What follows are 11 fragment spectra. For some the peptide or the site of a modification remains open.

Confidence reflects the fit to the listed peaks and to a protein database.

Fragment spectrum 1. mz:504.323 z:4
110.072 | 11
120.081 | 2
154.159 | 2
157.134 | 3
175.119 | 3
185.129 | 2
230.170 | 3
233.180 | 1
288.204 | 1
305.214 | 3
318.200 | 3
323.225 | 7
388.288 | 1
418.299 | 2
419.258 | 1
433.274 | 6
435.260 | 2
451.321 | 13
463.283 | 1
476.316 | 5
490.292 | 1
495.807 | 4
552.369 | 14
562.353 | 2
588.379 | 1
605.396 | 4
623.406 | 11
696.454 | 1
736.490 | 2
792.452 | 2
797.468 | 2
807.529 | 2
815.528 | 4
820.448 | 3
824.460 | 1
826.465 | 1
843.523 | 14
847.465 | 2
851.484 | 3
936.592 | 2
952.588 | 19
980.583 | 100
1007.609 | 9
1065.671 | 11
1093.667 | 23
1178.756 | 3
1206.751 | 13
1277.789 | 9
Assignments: none
Possible sequences: unknown

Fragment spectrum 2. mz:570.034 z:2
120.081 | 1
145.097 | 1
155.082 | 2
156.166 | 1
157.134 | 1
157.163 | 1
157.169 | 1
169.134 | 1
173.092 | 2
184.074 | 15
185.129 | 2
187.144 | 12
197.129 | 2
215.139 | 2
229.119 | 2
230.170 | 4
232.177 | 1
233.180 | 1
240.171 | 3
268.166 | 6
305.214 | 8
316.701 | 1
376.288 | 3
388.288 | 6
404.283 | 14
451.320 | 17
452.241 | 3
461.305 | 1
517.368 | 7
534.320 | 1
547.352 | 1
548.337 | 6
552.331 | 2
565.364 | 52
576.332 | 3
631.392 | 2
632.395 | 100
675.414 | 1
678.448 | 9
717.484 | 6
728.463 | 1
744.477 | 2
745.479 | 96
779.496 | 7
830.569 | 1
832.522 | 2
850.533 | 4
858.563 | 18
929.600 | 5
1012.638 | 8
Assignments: none
Possible sequences: unidentified

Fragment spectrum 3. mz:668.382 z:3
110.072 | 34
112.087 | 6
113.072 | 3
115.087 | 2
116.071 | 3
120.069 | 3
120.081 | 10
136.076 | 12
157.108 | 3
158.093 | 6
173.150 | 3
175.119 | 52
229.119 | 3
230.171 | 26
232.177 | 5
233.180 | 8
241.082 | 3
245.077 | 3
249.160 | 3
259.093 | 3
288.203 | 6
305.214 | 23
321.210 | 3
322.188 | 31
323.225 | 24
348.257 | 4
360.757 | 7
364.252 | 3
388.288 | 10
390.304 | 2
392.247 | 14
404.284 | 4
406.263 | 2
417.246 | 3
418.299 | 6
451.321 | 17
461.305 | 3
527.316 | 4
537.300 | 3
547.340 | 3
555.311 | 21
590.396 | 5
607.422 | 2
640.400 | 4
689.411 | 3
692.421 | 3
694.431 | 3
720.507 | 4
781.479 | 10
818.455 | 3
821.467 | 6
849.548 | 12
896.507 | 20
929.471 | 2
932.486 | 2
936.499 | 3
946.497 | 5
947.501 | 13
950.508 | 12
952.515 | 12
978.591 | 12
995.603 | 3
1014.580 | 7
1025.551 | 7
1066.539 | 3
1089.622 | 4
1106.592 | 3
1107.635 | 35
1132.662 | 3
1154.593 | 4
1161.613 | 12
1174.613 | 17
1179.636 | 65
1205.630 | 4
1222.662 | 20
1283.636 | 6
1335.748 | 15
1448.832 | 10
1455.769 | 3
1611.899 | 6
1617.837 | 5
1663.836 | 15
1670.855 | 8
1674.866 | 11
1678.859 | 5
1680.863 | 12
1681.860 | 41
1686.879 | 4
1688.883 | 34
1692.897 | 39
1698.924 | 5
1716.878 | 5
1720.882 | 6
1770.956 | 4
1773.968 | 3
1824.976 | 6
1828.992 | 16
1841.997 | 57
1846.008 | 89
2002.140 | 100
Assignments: none
Possible sequences: no confident match

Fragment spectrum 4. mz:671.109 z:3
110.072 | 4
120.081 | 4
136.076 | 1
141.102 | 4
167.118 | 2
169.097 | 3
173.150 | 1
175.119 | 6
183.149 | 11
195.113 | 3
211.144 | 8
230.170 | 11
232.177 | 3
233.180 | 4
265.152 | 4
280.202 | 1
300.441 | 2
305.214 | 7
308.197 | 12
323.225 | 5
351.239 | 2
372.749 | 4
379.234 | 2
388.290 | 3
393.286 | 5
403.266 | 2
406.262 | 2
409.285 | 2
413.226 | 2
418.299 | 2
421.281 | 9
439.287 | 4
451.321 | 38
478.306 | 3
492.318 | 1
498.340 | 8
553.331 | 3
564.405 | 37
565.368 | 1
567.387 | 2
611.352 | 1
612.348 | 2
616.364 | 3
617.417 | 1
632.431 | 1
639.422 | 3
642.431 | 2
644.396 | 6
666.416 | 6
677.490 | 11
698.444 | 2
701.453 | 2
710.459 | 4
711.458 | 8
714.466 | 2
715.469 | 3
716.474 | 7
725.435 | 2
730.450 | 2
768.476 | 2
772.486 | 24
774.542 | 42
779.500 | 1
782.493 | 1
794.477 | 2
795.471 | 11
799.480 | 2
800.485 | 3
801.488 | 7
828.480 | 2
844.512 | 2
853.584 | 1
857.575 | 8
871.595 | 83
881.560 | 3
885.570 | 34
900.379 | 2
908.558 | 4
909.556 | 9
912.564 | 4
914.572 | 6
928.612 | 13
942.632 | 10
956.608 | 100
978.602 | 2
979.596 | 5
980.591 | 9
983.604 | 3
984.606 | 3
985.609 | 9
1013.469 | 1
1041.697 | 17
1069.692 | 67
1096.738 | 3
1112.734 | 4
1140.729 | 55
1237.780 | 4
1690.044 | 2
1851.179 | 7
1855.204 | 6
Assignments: none
Possible sequences: unidentified

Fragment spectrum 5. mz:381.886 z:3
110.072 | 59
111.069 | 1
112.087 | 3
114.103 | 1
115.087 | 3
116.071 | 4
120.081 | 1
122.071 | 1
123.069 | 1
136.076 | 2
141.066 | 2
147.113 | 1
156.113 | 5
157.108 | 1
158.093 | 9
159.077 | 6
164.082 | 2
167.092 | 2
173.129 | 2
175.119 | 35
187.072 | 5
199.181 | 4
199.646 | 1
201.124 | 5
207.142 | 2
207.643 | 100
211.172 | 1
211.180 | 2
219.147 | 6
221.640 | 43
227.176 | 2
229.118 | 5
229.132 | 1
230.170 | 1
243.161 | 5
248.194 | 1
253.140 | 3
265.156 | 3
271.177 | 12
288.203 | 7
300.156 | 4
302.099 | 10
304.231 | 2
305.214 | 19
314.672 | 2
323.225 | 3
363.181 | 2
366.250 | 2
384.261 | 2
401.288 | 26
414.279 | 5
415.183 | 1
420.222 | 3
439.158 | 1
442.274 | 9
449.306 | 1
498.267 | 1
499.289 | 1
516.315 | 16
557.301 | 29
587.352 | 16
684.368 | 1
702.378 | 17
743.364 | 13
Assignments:
| m/z | ion |
|---|---|
| 175.119 | y1 +R |
| 288.203 | y2 +L |
| 401.288 | y3 +L |
| 587.352 | y5 +GE |
| 702.378 | y6 +D |
| 442.274 | b1 +[+304.2071]-H |
| 221.640 | b1²⁺ |
| 557.301 | b2 +D |
| 743.364 | b4 +GE |
| 157.108 | y1-H2O |
| 158.093 | y1-NH3 |
| 271.177 | y2-NH3 |
| 384.261 | y3-NH3 |
| 684.368 | y6-H2O |
| 363.181 | b4-H2O²⁺ |
| 414.279 | a1 |
| 159.077 | int(GE-CO) |
| 187.072 | int(GE) |
| 199.181 | int(LL-CO) |
| 227.176 | int(LL) |
| 300.156 | int(GEL) |
| 302.099 | int(DGE) |
| 415.183 | int(DGEL) |
| 110.072 | immonium H |
| 112.087 | immonium R-NH3 |
| 305.214 | tag ion |
Possible sequences:
1. [+304.2071]-HDGELLR, probability 0.70

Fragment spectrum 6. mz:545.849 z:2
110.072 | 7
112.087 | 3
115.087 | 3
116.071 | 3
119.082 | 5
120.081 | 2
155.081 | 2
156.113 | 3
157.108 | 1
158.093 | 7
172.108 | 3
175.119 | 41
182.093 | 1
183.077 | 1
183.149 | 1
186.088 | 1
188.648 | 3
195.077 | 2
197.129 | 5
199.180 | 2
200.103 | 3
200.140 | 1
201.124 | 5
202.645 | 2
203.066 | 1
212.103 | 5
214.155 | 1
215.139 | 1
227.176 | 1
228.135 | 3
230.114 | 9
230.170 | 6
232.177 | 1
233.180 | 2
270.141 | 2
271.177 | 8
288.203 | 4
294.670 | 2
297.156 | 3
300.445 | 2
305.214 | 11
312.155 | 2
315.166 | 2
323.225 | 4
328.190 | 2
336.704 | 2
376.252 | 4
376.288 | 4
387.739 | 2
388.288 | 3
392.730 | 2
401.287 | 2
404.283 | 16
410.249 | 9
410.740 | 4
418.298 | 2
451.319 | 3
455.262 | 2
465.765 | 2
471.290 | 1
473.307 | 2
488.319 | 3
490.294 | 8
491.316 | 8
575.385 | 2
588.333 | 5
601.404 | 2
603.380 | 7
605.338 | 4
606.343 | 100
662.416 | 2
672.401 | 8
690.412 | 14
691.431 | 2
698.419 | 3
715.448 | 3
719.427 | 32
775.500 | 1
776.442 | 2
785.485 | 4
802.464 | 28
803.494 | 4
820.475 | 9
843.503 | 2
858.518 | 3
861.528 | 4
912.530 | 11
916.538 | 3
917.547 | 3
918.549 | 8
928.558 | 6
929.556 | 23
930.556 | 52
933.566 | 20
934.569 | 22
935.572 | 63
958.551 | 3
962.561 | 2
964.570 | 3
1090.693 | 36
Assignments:
| m/z | ion |
|---|---|
| 175.119 | y1 +R |
| 288.203 | y2 +L |
| 401.287 | y3 +L |
| 488.319 | y4 +S |
| 601.404 | y5 +L |
| 715.448 | y6 +N |
| 376.252 | b1 +[+304.2071]-A |
| 490.294 | b2 +N |
| 603.380 | b3 +L |
| 690.412 | b4 +S |
| 803.494 | b5 +L |
| 157.108 | y1-H2O |
| 158.093 | y1-NH3 |
| 271.177 | y2-NH3 |
| 471.290 | y4-NH3 |
| 698.419 | y6-NH3 |
| 672.401 | b4-H2O |
| 785.485 | b5-H2O |
| 575.385 | a3 |
| 662.416 | a4 |
| 775.500 | a5 |
| 1090.693 | prec |
| 112.087 | immonium R-NH3 |
| 305.214 | tag ion |
Possible sequences:
1. [+304.2071]-ANLSLLR, probability 0.90

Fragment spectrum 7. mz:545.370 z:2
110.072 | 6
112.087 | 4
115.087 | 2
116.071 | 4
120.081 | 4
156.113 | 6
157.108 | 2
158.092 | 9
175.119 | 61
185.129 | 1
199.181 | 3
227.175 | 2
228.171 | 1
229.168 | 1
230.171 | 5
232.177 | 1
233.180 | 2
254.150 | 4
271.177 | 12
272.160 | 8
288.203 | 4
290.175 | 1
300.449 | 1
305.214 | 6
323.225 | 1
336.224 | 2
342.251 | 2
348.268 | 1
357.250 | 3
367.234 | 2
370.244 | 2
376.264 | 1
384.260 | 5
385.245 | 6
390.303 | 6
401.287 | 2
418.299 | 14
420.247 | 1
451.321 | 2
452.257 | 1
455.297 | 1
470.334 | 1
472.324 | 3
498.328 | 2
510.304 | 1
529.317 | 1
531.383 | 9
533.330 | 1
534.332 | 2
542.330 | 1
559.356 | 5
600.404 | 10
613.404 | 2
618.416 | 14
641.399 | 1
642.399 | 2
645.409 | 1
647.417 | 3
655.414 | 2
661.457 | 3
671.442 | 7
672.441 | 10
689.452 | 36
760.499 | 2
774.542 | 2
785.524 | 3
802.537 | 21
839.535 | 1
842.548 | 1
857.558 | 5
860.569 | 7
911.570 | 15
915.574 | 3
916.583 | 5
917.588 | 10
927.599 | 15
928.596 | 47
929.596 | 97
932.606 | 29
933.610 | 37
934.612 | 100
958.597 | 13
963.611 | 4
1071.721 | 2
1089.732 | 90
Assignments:
| m/z | ion |
|---|---|
| 175.119 | y1 +R |
| 288.203 | y2 +L |
| 401.287 | y3 +I |
| 472.324 | y4 +A |
| 559.356 | y5 +S |
| 672.441 | y6 +L |
| 418.299 | b1 +[+304.2071]-L |
| 531.383 | b2 +L |
| 618.416 | b3 +S |
| 689.452 | b4 +A |
| 802.537 | b5 +I |
| 157.108 | y1-H2O |
| 158.092 | y1-NH3 |
| 271.177 | y2-NH3 |
| 384.260 | y3-NH3 |
| 455.297 | y4-NH3 |
| 542.330 | y5-NH3 |
| 655.414 | y6-NH3 |
| 600.404 | b3-H2O |
| 671.442 | b4-H2O |
| 390.303 | a1 |
| 661.457 | a4 |
| 774.542 | a5 |
| 1089.732 | prec |
| 254.150 | int(LSA-H2O) |
| 272.160 | int(LSA) |
| 385.245 | int(LSAI) |
| 112.087 | immonium R-NH3 |
| 305.214 | tag ion |
Possible sequences:
1. [+304.2071]-LLSAILR, probability 0.50
2. [+304.2071]-LLSALIR, probability 0.30
3. [+304.2071]-ILSAILR, probability 0.05
4. [+304.2071]-IISAILR, probability 0.05

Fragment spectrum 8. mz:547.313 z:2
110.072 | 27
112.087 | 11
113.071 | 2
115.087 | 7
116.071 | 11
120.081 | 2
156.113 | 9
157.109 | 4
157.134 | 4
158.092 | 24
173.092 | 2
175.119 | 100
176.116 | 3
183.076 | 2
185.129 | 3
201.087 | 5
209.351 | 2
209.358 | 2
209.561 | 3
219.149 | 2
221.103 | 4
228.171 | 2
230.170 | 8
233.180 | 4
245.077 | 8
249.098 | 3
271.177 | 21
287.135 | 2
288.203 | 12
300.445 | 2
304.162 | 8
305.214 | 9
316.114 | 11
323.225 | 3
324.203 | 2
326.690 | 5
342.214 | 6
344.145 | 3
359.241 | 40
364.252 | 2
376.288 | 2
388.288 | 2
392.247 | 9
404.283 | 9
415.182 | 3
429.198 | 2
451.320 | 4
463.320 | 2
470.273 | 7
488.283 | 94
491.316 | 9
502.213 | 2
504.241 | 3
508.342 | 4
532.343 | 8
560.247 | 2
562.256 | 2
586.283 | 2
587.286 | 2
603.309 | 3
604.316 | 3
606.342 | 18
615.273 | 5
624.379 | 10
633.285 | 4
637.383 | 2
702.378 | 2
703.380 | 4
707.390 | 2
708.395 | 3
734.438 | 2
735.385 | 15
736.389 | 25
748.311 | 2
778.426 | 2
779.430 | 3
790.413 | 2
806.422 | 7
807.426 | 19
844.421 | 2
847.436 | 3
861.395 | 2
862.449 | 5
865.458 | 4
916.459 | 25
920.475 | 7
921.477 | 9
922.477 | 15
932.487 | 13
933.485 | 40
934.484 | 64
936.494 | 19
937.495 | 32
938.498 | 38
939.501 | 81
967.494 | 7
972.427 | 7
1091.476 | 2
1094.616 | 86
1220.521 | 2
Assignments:
| m/z | ion |
|---|---|
| 175.119 | y1 +R |
| 288.203 | y2 +L |
| 359.241 | y3 +A |
| 488.283 | y4 +E |
| 603.309 | y5 +D |
| 702.378 | y6 +V |
| 392.247 | b1 +[+304.2071]-S |
| 491.316 | b2 +V |
| 606.342 | b3 +D |
| 735.385 | b4 +E |
| 806.422 | b5 +A |
| 157.109 | y1-H2O |
| 158.092 | y1-NH3 |
| 271.177 | y2-NH3 |
| 342.214 | y3-NH3 |
| 470.273 | y4-H2O |
| 586.283 | y5-NH3 |
| 364.252 | a1 |
| 463.320 | a2 |
| 707.390 | a4 |
| 778.426 | a5 |
| 316.114 | int(DEA) |
| 344.145 | int(VDE) |
| 415.182 | int(VDEA) |
| 429.198 | int(DEAL) |
| 112.087 | immonium R-NH3 |
| 305.214 | tag ion |
Possible sequences:
1. [+304.2071]-SVDEALR, probability 0.85

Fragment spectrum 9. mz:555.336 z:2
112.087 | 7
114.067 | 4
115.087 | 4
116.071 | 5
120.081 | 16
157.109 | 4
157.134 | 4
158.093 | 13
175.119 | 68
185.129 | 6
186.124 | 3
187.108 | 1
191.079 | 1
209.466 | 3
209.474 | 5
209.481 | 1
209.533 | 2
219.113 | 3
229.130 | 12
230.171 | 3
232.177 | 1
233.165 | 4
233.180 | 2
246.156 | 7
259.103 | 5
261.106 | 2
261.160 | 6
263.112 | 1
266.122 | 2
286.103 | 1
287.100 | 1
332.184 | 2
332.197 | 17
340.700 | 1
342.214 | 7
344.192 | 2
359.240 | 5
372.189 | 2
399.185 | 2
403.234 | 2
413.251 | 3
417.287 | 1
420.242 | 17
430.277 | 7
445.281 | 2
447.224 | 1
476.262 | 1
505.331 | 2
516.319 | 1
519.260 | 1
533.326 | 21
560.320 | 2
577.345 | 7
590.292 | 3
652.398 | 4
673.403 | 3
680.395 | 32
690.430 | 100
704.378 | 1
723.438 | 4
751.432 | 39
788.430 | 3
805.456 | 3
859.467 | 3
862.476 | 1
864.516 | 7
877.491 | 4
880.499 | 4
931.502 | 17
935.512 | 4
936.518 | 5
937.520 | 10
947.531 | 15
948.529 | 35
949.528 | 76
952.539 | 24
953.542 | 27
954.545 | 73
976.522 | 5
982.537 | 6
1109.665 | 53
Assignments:
| m/z | ion |
|---|---|
| 175.119 | y1 +R |
| 246.156 | y2 +A |
| 359.240 | y3 +L |
| 430.277 | y4 +A |
| 577.345 | y5 +F |
| 690.430 | y6 +L |
| 420.242 | b1 +[+304.2071]-D |
| 533.326 | b2 +L |
| 680.395 | b3 +F |
| 751.432 | b4 +A |
| 864.516 | b5 +L |
| 157.109 | y1-H2O |
| 158.093 | y1-NH3 |
| 229.130 | y2-NH3 |
| 342.214 | y3-NH3 |
| 413.251 | y4-NH3 |
| 560.320 | y5-NH3 |
| 673.403 | y6-NH3 |
| 505.331 | a2 |
| 652.398 | a3 |
| 723.438 | a4 |
| 1109.665 | prec |
| 157.134 | int(AL-CO) |
| 185.129 | int(AL) |
| 219.113 | int(FA) |
| 233.165 | int(LF-CO) |
| 261.160 | int(LF) |
| 332.197 | int(LFA) |
| 403.234 | int(FALA) |
| 445.281 | int(LFAL) |
| 112.087 | immonium R-NH3 |
| 120.081 | immonium F |
Possible sequences:
1. [+304.2071]-DLFALAR, probability 0.90

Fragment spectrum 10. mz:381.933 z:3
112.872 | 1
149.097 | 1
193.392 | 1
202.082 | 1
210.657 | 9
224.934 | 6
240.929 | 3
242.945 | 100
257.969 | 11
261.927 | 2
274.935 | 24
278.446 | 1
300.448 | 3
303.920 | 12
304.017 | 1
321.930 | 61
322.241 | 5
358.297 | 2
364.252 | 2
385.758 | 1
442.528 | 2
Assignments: none
Possible sequences: no peptide assigned

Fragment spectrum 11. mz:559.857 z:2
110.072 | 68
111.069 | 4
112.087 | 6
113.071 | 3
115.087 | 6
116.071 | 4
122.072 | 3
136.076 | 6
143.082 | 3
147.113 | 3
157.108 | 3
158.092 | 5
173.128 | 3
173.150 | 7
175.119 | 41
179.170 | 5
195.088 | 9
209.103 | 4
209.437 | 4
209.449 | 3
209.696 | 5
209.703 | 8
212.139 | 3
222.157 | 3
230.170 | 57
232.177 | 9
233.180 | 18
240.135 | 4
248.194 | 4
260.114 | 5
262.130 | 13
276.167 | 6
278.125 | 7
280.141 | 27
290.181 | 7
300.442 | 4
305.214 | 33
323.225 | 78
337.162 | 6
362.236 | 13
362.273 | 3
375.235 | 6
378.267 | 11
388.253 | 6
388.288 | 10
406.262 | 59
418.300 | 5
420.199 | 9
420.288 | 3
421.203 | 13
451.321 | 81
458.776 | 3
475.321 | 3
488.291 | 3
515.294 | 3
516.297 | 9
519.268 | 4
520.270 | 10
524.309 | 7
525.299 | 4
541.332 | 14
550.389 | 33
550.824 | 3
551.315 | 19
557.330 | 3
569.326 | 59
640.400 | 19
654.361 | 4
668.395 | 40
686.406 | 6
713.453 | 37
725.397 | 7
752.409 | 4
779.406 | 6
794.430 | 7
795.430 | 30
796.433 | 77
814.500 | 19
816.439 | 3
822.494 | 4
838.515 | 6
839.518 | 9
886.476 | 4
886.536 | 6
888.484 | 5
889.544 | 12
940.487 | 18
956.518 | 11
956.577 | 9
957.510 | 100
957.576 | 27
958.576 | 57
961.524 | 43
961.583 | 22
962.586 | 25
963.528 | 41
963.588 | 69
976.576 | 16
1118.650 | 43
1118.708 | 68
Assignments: none
Possible sequences: no peptide assigned

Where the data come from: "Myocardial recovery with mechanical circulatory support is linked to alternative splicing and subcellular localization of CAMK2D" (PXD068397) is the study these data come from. The sample was taken from Homo sapiens. The sample was digested using trypsin. The instrument used was Q Exactive HF-X. Fragment m/z values are singly charged equivalents where a charge could be assigned, and as recorded otherwise.